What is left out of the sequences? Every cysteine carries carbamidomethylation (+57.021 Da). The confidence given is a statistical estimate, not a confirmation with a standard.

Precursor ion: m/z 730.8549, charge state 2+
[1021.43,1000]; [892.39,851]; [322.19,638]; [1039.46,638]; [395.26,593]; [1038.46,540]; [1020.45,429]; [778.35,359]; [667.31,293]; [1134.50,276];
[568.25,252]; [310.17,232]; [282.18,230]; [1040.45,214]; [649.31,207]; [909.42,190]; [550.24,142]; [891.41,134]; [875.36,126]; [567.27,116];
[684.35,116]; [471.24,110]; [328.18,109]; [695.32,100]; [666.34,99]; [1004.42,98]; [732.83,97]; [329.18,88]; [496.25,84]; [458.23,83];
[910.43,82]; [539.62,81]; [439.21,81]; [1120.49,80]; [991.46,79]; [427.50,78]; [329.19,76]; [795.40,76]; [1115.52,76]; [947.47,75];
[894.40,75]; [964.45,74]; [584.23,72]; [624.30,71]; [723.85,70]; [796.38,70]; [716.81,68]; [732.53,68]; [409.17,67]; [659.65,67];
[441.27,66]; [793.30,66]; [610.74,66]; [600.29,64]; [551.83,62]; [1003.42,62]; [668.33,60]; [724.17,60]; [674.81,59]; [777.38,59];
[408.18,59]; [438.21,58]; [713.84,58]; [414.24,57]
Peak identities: no assignments
Peptide: no confident match
Precursor neutral mass: 1459.695 Da

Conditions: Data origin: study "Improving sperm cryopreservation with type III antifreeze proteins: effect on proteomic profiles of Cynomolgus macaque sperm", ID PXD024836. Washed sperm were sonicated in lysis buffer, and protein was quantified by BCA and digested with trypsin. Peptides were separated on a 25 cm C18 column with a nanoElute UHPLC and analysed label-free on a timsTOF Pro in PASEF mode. Recorded for this sample: organism: Macaca fascicularis; material: sperm. Digest: trypsin. Measurements were performed with timsTOF Pro as the instrument.